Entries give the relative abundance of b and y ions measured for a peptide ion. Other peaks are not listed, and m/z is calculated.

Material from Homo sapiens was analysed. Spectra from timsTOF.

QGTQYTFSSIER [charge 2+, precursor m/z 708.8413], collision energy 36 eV
1288.617(37) y11
1231.595(48) y10
1130.548(8) y9
1002.489(39) y8
839.426(100) y7
738.378(60) y6
679.305(74) b6
591.310(66) y5
504.278(59) y4
415.194(79) b4
304.162(93) y2
287.135(52) b3

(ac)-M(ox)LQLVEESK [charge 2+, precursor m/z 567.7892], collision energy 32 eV
988.466(15) b8
704.383(52) y6
591.298(100) y5
544.280(98) b4
492.230(48) y4
363.187(71) y3

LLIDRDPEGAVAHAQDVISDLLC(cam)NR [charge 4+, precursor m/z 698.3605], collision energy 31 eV
1171.621(31) b22^2
1080.568(34) b10
1058.537(38) b20^2
990.504(7) y8
957.508(28) b18^2
919.963(49) y17^2
900.966(100) b17^2
877.420(55) y7
851.431(40) b16^2
790.388(47) y6
726.414(12) b6
675.361(48) y5
562.277(42) y4
476.759(8) b8^2
449.193(38) y3
439.213(30) y7^2
338.184(31) y5^2

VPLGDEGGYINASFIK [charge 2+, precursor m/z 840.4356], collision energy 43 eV
1370.659(61) y13
1198.610(30) y11
1186.574(37) b12
1069.568(70) y10
1012.546(44) y9
792.461(56) y7
611.304(100) b6
482.261(63) b5
407.265(83) y3

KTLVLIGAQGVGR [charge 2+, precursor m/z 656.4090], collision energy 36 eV
1183.716(37) y12
1082.668(26) y11
1080.678(26) b11
981.609(14) b10
969.584(34) y10
870.516(60) y9
796.529(15) b8
757.432(49) y8
725.492(28) b7
668.471(47) b6
644.347(35) y7
555.386(100) b5
516.289(42) y5
442.302(100) b4
343.234(38) b3

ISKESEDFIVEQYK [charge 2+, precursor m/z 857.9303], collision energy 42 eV
1277.626(67) b11
1148.583(63) b10
1041.525(54) y8
936.431(46) b8
779.430(33) y6
666.346(67) y5
567.277(100) y4
458.261(43) b4
438.235(23) y3
329.218(69) b3

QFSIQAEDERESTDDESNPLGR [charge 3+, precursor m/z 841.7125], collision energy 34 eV
1124.502(85) y20^2
1024.444(80) y18^2
1002.449(41) y9
960.414(26) y17^2
924.896(41) y16^2
887.422(30) y8
860.374(67) y15^2
802.861(68) y14^2
772.395(35) y7
738.340(59) y13^2
710.821(56) b12^2
675.346(36) b6
643.352(57) y6
604.309(27) b5
595.768(61) y11^2
556.320(56) y5
552.252(72) y10^2
476.250(53) b4
442.277(100) y4
363.166(56) b3
345.224(41) y3
276.134(41) b2
232.140(93) y2